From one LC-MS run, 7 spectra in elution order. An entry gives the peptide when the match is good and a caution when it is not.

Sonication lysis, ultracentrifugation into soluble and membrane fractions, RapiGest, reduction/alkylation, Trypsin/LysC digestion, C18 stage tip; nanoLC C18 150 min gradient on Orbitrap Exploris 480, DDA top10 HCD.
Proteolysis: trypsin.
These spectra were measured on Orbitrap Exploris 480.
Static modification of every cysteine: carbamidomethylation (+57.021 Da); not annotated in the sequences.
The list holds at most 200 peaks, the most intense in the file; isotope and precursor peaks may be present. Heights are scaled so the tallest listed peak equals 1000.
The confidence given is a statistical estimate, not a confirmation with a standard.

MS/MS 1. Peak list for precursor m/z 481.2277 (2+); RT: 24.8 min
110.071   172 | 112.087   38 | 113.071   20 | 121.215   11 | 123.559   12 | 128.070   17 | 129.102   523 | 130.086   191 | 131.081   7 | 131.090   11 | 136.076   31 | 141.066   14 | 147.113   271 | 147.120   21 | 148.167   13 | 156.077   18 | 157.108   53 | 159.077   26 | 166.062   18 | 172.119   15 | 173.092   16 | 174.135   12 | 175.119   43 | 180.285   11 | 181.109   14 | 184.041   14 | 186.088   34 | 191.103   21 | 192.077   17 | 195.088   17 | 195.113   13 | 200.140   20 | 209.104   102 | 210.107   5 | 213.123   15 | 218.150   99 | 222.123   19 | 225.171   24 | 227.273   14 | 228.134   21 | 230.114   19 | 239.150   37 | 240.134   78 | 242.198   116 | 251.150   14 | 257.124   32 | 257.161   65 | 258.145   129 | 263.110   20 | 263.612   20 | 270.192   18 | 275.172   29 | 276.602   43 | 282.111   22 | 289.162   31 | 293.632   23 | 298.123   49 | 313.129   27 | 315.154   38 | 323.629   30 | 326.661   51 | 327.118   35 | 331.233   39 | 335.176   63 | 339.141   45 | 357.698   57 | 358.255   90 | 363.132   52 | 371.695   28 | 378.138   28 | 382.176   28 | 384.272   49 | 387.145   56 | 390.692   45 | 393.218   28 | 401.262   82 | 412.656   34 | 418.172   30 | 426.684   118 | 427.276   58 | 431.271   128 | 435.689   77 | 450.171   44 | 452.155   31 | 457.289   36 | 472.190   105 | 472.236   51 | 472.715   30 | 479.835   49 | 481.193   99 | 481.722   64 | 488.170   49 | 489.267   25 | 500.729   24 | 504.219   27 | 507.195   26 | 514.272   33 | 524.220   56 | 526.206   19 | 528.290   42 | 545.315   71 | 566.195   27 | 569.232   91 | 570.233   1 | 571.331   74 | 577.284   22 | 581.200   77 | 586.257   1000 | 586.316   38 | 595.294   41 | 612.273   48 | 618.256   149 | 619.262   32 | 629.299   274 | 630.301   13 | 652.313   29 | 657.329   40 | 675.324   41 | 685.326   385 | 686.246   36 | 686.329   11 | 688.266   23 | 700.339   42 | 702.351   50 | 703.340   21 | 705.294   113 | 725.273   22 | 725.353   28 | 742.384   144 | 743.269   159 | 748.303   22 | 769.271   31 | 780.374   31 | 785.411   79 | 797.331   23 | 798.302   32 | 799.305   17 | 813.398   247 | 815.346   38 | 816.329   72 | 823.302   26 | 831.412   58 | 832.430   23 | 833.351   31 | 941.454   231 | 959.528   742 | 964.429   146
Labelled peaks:
504.219,y4
618.256,y6
705.294,y7
833.351,y8
257.161,b2
595.294,b6
652.313,b7
326.661,b7^2
780.374,b8
390.692,b8^2
688.266,y7-NH3
815.346,y8-H2O
816.329,y8-NH3
239.150,b2-H2O
240.134,b2-NH3
577.284,b6-H2O
382.176,b8-NH3^2
472.715,precursor-NH3^2
110.071,immonium H
136.076,immonium Y
619.262,y6 iso1
ID: KQSGGHGQY (confidence 90%)

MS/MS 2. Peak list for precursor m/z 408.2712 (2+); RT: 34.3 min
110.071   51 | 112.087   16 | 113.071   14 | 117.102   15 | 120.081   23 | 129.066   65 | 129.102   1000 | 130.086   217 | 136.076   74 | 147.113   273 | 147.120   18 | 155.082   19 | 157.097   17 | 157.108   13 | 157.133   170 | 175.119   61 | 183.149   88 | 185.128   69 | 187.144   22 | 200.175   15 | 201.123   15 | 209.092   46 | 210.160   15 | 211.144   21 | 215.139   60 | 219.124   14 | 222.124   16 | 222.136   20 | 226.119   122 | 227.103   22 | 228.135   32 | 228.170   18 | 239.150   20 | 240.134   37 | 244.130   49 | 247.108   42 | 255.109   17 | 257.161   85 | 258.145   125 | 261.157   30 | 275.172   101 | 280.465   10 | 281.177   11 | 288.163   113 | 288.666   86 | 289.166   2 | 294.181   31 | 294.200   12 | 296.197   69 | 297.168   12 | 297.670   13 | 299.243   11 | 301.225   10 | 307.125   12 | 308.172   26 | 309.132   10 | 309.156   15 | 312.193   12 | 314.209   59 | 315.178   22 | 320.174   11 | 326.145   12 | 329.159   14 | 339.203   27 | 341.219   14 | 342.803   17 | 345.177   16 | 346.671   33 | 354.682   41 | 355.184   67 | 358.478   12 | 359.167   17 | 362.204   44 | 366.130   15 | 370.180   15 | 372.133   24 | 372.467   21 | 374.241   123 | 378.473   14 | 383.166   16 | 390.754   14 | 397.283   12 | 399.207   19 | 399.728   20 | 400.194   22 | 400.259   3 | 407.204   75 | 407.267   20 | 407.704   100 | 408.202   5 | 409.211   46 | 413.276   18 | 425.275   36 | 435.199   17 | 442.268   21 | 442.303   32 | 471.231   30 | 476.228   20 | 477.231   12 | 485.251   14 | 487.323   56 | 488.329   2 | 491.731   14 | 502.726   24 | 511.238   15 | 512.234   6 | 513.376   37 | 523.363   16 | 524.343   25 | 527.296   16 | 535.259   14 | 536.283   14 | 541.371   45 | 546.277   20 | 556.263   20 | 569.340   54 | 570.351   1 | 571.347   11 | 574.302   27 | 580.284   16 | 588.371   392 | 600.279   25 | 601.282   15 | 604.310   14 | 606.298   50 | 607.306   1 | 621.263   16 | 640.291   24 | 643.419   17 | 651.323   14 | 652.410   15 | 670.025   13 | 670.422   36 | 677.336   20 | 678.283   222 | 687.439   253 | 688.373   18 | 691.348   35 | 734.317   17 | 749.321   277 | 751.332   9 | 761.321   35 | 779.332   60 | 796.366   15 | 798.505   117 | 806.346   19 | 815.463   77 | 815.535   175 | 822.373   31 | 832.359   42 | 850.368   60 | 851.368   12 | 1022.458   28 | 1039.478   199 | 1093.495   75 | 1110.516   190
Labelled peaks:
147.113,y1
275.172,y2
374.241,y3
487.323,y4
588.371,y5
687.439,y6
228.170,b2
442.303,b4
541.371,b5
129.102,y1-H2O
130.086,y1-NH3
257.161,y2-H2O
258.145,y2-NH3
571.347,y5-NH3
210.160,b2-H2O
211.144,b2-NH3
312.193,b3-NH3
425.275,b4-NH3
523.363,b5-H2O
524.343,b5-NH3
200.175,a2
301.225,a3
513.376,a5
815.535,precursor
296.197,int(VTL-H2O)
314.209,int(VTL)
341.219,int(LVQ)
413.276,int(VTLV)
442.268,int(TLVQ)
488.329,y4 iso1
ID: KVTLVQK (confidence 99%)

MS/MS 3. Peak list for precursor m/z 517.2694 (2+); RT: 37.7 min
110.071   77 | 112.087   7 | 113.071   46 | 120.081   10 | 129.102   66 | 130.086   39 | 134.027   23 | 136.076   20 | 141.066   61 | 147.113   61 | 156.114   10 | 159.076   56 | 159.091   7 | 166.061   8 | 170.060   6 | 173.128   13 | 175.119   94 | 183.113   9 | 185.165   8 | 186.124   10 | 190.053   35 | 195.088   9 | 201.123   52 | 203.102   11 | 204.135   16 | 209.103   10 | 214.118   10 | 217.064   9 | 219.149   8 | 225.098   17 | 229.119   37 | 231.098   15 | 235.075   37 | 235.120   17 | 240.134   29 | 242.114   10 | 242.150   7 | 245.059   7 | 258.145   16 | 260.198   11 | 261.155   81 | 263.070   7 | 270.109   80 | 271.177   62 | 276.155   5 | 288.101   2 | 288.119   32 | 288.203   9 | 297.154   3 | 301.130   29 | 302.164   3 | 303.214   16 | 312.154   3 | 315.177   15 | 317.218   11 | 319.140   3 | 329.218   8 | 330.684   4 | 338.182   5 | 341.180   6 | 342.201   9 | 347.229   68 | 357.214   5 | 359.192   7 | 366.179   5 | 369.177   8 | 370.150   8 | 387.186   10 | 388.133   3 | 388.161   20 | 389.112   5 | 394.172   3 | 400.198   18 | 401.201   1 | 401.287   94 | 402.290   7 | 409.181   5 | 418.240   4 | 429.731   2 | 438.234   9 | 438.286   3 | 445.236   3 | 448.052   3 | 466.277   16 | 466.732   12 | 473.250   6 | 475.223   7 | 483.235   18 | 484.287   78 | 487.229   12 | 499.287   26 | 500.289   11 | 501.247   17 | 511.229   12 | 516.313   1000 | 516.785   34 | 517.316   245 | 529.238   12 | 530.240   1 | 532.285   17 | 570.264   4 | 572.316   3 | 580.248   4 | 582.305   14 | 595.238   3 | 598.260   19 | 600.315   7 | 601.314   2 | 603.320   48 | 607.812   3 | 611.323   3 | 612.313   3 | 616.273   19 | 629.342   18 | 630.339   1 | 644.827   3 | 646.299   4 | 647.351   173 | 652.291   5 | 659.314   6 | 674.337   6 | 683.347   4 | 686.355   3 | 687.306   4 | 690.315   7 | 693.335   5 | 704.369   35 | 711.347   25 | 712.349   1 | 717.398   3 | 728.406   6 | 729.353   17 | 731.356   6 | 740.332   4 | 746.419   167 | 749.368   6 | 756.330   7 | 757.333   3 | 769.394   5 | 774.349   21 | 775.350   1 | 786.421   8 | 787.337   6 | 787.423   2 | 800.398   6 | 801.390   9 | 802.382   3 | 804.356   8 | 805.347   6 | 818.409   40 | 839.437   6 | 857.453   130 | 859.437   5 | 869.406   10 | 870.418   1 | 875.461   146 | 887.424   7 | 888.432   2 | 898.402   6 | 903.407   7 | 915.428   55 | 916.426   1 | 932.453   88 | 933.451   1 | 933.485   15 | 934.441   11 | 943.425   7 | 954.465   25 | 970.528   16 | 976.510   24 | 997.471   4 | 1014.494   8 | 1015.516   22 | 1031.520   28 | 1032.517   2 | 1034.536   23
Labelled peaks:
147.113,y1
260.198,y2
347.229,y3
484.287,y4
647.351,y5
746.419,y6
875.461,y7
438.234,y7^2
976.510,y8
159.076,b2
288.119,b3
387.186,b4
687.306,b6
887.424,b8
129.102,y1-H2O
130.086,y1-NH3
329.218,y3-H2O
466.277,y4-H2O
629.342,y5-H2O
315.177,y5-H2O^2
728.406,y6-H2O
857.453,y7-H2O
141.066,b2-H2O
270.109,b3-H2O
369.177,b4-H2O
756.330,b7-H2O
869.406,b8-H2O
359.192,a4
659.314,a6
173.128,int(SL-CO)
183.113,int(SL-H2O)
201.123,int(SL)
203.102,int(TE-CO)
225.098,int(HS)
229.119,int(EV)
231.098,int(TE)
301.130,int(YH)
338.182,int(HSL)
370.150,int(YHS-H2O)
388.161,int(YHS)
400.198,int(VYH)
487.229,int(VYHS)
501.247,int(YHSL)
529.238,int(EVYH)
110.071,immonium H
136.076,immonium Y
401.201,int(VYH) iso1
530.240,int(EVYH) iso1
757.333,b7-H2O iso1
888.432,b8 iso1
ID: GTEVYHSLK (confidence 99%)

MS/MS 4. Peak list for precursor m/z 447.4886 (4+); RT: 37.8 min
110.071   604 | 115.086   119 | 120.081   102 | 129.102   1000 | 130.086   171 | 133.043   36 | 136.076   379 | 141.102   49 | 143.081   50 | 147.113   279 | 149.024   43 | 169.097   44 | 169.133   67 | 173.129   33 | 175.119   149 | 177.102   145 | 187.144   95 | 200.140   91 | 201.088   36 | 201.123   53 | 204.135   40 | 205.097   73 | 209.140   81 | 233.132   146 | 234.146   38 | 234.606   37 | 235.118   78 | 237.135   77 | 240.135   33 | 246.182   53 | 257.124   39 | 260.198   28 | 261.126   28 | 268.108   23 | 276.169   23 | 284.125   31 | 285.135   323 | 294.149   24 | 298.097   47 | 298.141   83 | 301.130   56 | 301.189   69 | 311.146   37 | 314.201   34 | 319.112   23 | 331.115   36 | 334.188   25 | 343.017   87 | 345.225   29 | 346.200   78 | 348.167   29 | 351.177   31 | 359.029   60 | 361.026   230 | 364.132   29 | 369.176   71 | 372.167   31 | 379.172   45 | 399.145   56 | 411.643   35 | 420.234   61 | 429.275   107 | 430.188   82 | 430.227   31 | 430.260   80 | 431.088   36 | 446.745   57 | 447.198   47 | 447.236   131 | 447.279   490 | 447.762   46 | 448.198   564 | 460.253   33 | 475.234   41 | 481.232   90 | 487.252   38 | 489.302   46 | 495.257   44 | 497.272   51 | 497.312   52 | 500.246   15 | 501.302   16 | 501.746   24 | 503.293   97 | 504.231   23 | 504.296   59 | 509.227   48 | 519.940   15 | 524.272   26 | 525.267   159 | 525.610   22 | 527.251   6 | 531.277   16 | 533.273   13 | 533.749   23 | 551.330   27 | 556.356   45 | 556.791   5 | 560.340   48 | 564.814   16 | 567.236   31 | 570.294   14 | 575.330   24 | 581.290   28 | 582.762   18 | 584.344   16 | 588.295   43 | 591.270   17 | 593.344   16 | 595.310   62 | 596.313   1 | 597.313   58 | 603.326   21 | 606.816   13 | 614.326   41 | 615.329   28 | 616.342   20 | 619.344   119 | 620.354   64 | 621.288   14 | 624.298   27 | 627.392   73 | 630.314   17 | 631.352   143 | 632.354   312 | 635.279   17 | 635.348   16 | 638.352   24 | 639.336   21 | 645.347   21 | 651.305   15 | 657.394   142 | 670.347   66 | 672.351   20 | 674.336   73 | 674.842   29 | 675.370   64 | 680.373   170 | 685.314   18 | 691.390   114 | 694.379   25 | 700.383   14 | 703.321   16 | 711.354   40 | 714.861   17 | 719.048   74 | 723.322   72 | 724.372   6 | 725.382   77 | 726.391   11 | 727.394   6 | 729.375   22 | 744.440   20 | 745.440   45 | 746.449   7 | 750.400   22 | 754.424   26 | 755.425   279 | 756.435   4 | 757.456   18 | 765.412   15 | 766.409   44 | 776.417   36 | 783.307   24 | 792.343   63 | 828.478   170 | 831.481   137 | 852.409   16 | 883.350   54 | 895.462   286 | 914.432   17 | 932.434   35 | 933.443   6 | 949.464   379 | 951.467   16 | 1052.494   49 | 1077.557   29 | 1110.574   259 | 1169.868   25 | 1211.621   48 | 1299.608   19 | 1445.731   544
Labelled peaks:
147.113,y1
495.257,y4
624.298,y5
852.409,y7
949.464,y8
475.234,y8^2
1077.557,y9
1445.731,y13
143.081,b2
129.102,y1-H2O
130.086,y1-NH3
932.434,y8-NH3
630.314,y11-H2O^2
714.861,y13-NH3^2
115.086,a2
596.313,precursor^3
136.076,immonium Y
933.443,y8-NH3 iso1
ID: AAAKPAEAKPEVEANYK (confidence 65%)

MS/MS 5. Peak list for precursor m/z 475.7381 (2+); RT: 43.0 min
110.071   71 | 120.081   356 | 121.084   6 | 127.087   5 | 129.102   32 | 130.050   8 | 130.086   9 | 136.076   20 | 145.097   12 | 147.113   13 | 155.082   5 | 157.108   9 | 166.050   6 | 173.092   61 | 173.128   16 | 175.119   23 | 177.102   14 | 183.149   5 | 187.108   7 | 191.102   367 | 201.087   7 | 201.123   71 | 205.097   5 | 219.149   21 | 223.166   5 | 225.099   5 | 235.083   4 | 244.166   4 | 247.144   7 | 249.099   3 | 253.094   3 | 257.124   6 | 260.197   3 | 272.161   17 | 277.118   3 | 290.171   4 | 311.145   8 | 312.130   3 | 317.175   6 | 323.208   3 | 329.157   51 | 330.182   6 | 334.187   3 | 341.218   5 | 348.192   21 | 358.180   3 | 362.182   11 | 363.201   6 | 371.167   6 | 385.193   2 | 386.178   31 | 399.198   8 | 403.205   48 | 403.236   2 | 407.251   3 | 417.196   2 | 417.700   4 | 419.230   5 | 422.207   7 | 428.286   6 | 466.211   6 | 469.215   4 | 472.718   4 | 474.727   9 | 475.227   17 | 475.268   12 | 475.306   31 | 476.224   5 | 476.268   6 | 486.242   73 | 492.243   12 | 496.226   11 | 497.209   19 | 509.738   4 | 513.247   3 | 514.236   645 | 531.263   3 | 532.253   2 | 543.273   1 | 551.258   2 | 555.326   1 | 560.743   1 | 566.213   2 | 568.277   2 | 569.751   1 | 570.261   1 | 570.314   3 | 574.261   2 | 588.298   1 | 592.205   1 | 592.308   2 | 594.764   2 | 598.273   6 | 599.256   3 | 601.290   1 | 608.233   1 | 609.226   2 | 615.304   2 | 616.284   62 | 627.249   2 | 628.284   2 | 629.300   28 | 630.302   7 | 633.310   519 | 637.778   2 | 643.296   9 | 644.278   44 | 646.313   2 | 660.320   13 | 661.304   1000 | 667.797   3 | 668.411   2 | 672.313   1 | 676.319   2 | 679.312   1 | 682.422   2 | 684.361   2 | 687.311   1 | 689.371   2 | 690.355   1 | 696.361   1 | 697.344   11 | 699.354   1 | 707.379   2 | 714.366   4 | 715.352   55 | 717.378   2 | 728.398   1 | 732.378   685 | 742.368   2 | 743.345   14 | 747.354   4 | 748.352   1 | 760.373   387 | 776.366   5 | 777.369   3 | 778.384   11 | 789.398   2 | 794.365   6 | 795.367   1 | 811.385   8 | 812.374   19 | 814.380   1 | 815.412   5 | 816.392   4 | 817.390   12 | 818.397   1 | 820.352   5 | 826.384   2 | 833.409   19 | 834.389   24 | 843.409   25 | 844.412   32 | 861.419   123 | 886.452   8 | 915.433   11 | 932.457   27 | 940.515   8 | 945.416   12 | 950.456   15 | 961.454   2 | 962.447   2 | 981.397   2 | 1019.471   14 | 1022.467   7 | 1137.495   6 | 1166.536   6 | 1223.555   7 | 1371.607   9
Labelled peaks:
191.102,y2
290.171,y3
794.365,y8
329.157,b3
386.178,b4
514.236,b5
661.304,b6
760.373,b7
861.419,b8
173.092,y2-H2O
272.161,y3-H2O
419.230,y4-H2O
311.145,b3-H2O
312.130,b3-NH3
496.226,b5-H2O
497.209,b5-NH3
643.296,b6-H2O
644.278,b6-NH3
742.368,b7-H2O
743.345,b7-NH3
843.409,b8-H2O
422.207,b8-H2O^2
486.242,a5
633.310,a6
732.378,a7
173.128,int(VT-CO)
201.123,int(VT)
219.149,int(FV-CO)
247.144,int(FV)
330.182,int(FVT-H2O)
348.192,int(FVT)
120.081,immonium F
121.084,immonium F iso1
795.367,y8 iso1
ID: RGDGQFVTA (confidence 99%)

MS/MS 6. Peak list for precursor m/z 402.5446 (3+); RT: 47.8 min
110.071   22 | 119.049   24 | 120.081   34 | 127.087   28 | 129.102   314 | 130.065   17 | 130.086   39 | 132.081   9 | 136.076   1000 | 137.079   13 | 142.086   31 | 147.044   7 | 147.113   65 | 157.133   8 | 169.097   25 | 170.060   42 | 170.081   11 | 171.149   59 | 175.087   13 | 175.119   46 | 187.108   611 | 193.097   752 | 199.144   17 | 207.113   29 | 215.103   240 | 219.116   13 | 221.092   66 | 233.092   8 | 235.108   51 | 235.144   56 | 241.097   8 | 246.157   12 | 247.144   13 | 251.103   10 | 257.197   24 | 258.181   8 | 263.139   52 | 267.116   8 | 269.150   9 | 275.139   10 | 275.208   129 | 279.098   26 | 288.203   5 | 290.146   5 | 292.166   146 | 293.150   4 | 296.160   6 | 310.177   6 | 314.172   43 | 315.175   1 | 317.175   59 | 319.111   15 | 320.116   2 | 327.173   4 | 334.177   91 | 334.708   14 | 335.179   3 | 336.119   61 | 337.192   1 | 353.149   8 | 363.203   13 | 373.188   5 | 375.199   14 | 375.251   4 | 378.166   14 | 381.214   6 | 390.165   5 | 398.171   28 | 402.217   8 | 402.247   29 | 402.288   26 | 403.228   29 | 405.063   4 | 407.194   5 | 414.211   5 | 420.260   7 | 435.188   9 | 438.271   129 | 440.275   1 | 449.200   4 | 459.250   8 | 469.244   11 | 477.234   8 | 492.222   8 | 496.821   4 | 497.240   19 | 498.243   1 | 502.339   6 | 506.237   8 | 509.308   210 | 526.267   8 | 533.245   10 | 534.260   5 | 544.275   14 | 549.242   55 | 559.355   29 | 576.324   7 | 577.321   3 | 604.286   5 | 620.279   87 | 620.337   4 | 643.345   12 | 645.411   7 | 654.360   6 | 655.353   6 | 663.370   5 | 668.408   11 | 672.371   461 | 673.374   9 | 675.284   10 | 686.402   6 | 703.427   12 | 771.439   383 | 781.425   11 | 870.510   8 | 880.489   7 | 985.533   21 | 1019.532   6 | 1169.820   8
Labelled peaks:
147.113,y1
275.208,y2
438.271,y3
509.308,y4
672.371,y5
771.439,y6
870.510,y7
985.533,y8
221.092,b2
336.119,b3
435.188,b4
534.260,b5
129.102,y1-H2O
130.086,y1-NH3
257.197,y2-H2O
258.181,y2-NH3
420.260,y3-H2O
193.097,a2
407.194,a4
171.149,int(VV-CO)
187.108,int(DV-CO)
199.144,int(VV)
207.113,int(YA-CO)
215.103,int(DV)
235.108,int(YA)
235.144,int(VY-CO)
251.103,int(YD-CO)
263.139,int(VY)
279.098,int(YD)
292.166,int(YK)
314.172,int(DVV)
334.177,int(VYA)
363.203,int(AYK)
378.166,int(YDV)
398.171,int(YAY)
477.234,int(YDVV)
497.240,int(VYAY)
526.267,int(YAYK)
136.076,immonium Y
137.079,immonium Y iso1
315.175,int(DVV) iso1
335.179,int(VYA) iso1
498.243,int(VYAY) iso1
673.374,y5 iso1
ID: GYDVVYAYKK (confidence 99%)

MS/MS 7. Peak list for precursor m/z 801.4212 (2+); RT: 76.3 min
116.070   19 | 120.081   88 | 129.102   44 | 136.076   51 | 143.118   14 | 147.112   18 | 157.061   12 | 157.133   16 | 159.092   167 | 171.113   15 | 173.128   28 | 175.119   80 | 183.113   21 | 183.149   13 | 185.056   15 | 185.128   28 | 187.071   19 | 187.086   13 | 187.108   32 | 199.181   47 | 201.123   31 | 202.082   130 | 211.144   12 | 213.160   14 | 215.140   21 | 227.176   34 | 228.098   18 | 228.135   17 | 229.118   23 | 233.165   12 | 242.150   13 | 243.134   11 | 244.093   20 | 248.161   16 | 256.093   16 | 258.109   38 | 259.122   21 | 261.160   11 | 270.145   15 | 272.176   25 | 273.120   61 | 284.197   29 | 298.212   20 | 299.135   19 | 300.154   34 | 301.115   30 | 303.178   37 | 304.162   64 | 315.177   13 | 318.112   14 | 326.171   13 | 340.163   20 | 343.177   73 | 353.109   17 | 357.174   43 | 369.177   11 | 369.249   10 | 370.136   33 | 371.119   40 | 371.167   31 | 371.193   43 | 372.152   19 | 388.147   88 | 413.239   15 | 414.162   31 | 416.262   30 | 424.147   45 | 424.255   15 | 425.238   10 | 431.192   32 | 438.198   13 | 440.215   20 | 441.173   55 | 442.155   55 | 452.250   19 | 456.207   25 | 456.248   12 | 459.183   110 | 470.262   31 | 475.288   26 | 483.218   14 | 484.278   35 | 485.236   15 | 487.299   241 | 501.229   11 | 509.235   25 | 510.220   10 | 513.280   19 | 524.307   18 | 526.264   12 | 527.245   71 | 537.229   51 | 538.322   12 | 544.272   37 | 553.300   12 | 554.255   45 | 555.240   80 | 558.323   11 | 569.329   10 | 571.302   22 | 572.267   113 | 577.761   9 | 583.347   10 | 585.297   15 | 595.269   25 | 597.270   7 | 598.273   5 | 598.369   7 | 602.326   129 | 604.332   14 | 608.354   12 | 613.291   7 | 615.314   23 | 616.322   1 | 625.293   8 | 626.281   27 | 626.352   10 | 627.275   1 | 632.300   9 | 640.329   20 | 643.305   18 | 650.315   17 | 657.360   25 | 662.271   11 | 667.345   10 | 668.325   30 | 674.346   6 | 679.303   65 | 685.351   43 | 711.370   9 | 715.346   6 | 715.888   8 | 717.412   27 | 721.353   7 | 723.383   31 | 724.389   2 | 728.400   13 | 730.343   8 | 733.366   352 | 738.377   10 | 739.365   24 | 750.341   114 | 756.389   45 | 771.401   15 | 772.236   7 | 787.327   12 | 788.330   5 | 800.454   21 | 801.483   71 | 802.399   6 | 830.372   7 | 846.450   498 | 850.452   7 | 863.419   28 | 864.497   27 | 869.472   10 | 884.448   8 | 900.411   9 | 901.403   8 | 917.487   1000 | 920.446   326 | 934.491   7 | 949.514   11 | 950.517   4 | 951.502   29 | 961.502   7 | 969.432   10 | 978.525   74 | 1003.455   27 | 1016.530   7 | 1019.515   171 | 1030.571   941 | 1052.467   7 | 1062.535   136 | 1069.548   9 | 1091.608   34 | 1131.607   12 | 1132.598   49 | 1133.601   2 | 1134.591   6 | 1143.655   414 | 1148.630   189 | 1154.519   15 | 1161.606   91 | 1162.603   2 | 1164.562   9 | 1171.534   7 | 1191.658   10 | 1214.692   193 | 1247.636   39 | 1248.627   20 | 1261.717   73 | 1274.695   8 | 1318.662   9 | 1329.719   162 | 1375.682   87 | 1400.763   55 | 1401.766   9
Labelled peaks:
175.119,y1
303.178,y2
416.262,y3
487.299,y4
602.326,y5
733.366,y6
846.450,y7
917.487,y8
1030.571,y9
1143.655,y10
1214.692,y11
1329.719,y12
1400.763,y13
202.082,b2
273.120,b3
388.147,b4
459.183,b5
572.267,b6
685.351,b7
756.389,b8
869.472,b9
585.297,y5-NH3
185.056,b2-NH3
256.093,b3-NH3
370.136,b4-H2O
371.119,b4-NH3
441.173,b5-H2O
442.155,b5-NH3
554.255,b6-H2O
555.240,b6-NH3
667.345,b7-H2O
668.325,b7-NH3
738.377,b8-H2O
739.365,b8-NH3
431.192,a5
544.272,a6
657.360,a7
157.133,int(AL-CO)
185.128,int(AL)
187.071,int(AD)
199.181,int(LL-CO)
227.176,int(LL)
242.150,int(IQ)
258.109,int(ADA)
298.212,int(ALL)
300.154,int(DAL)
301.115,int(NAD)
318.112,int(MDA)
369.249,int(ALLA)
371.193,int(ADAL)
372.152,int(NADA)
413.239,int(DALL)
1401.766,y13 iso1
ID: SNADALLAIMDAIQR (confidence 99%)